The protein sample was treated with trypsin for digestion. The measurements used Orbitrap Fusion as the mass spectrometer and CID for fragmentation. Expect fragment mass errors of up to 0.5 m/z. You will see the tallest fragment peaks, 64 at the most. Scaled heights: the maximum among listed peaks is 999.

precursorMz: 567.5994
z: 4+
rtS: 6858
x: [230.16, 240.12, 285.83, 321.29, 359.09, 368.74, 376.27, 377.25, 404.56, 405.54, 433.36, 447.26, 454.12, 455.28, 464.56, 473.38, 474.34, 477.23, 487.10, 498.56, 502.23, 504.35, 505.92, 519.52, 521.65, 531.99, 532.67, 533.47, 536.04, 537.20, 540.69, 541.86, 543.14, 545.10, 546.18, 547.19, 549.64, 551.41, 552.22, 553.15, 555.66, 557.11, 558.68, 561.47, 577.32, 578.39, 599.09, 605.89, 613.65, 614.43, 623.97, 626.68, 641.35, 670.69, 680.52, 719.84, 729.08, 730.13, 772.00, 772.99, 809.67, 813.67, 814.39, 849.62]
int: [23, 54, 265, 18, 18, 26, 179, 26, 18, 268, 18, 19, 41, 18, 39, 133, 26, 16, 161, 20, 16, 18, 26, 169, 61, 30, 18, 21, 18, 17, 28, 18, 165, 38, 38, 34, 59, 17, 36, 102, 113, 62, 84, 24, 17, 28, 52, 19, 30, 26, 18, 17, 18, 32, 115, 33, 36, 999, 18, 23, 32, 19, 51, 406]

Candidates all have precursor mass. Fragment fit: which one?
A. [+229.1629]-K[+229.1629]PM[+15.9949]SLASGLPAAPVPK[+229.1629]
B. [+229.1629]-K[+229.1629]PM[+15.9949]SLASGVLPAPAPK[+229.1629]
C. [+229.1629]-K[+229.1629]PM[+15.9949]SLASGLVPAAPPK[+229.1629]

[+229.1629]-K[+229.1629]PM[+15.9949]SLASGLVPAAPPK[+229.1629], listed as C.

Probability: 99%
Annotation:
285.83 y3++
376.27 y1+
377.25 y1+ iso1
405.54 y6++
473.38 y2+
474.34 y2+ iso1
680.52 b9++
730.13 b10++
809.67 y6+
849.62 b13++